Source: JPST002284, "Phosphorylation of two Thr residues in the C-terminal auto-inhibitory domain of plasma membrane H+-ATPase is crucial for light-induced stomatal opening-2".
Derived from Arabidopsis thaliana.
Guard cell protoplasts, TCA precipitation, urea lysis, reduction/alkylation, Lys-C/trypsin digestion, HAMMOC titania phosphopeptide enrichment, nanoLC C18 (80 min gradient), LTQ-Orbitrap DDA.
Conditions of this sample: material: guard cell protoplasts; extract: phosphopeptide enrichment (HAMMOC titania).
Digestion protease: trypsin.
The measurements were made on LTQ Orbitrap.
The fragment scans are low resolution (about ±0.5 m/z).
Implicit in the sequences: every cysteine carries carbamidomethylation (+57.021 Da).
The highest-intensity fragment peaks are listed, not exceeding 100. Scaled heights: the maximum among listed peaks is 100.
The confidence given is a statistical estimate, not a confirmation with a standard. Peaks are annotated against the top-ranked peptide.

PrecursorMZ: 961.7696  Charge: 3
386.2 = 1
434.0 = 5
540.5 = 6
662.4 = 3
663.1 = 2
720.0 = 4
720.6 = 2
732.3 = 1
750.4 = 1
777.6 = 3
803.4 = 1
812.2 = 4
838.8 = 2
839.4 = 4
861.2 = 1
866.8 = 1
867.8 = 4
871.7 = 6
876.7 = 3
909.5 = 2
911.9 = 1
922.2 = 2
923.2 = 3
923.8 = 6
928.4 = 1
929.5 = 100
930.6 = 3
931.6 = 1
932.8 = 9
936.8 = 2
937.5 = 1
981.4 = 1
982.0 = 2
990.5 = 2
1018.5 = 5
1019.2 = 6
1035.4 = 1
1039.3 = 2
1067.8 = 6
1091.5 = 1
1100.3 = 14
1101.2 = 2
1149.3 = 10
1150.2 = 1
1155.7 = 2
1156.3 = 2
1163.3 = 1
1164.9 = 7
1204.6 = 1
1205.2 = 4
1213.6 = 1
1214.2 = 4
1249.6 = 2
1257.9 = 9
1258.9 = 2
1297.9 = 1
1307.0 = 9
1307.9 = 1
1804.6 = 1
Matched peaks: {"p-H3PO4^3": 929.5, "y20-H3PO4^2": 1100.3, "y20^2": 1149.3, "y22^2": 1307.0, "y22-H3PO4^2": 1257.9, "y17-H3PO4^2": 932.8, "y21-H3PO4^2": 1164.9, "y22^3": 871.7, "y19^2": 1067.8, "y10^2": 540.5, "y8^2": 434.0, "y19-H3PO4^2": 1018.5, "y15-H3PO4^2": 812.2, "y13^2": 720.0, "y12^2": 662.4, "y14^2": 777.6, "y23-H3PO4^3": 876.7, "y18^2": 1039.3}
Best hit: TGIWEYGDIQS[+79.9663]DDEDNVPVRKPGRG
Assignment confidence: 99%
Mods: phosphorylation on S11; Chemical formula: C120H184N35O46P; Explained intensity: 71%; Bonds covered: 9 of 24; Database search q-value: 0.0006